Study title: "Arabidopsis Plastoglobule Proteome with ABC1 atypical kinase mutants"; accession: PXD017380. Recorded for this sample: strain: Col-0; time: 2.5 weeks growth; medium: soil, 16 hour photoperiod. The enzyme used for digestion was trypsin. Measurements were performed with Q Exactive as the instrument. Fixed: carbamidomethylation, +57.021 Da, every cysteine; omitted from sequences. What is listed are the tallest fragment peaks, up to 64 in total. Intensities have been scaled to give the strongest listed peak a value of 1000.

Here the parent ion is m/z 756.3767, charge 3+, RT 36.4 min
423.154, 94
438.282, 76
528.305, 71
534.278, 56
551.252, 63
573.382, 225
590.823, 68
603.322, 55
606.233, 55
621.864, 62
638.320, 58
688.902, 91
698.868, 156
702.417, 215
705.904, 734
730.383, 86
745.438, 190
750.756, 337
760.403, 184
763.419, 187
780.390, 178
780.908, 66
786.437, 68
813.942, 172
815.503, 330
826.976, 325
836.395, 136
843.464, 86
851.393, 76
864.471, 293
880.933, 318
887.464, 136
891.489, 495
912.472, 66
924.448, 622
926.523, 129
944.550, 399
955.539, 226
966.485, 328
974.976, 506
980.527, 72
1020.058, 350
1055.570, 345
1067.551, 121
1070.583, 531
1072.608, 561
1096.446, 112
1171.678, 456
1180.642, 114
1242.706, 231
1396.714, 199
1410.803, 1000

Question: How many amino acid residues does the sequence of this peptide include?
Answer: Number of residues: 21.

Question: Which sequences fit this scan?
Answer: GMFGM[Oxidation]TTDPAAVQELEGKLQK
Match confidence: strong, 85%
Runners-up: GM[Oxidation]FGMTTDPAAVQELEGKLQK (very weak, 15%)
The doubt is over which residue is modified.

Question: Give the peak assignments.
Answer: {"y5": 573.382, "y6": 702.417, "y7": 815.503, "y8": 944.550, "y9": 1072.608, "y10": 1171.678, "y11": 1242.706, "y11 2+": 621.864, "y13": 1410.803, "y13 2+": 705.904, "y14 2+": 763.419, "y15 2+": 813.942, "y16 2+": 864.471, "y18 2+": 966.485, "b11": 1096.446, "y8-H2O": 926.523, "y9-NH3": 1055.570}

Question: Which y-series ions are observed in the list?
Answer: y5, y6, y7, y8, y9, y10, y11, y13, y14, y15, y16 and y18.

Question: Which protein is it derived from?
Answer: Glutathione S-transferase F8, chloroplastic (GSTF8, Q96266), residues 172 to 192 (other genes whose proteins hold it: 4).